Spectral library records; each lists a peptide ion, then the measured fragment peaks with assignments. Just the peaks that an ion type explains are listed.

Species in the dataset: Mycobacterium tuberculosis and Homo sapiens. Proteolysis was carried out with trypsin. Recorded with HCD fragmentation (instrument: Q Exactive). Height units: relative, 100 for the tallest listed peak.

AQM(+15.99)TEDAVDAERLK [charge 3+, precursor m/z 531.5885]
moz 101.071; i 10; id imm(Q)
moz 102.055; i 33; id imm(E)
moz 104.053; i 6; id imm(M)
moz 112.087; i 7; id imm(R-NH3)
moz 129.102; i 100; id y_1-H2O
moz 130.086; i 31; id y_1-NH3
moz 147.112; i 35; id y_1
moz 183.076; i 27; id b_2-NH3
moz 200.102; i 33; id b_2
moz 260.195; i 7; id y_2
moz 283.141; i 7; id b_3-CH4SO
moz 346.125; i 7; id int. TED
moz 416.298; i 10; id y_3
moz 472.214; i 8; id int. DAER
moz 545.341; i 11; id y_4
moz 616.375; i 40; id y_5
moz 623.815; i 6; id y_11^2
moz 624.316; i 7; id y_11^2 isotope
moz 731.402; i 77; id y_6
moz 830.470; i 17; id y_7
moz 901.505; i 12; id y_8
moz 1016.532; i 15; id y_9
Match confidence: 0.99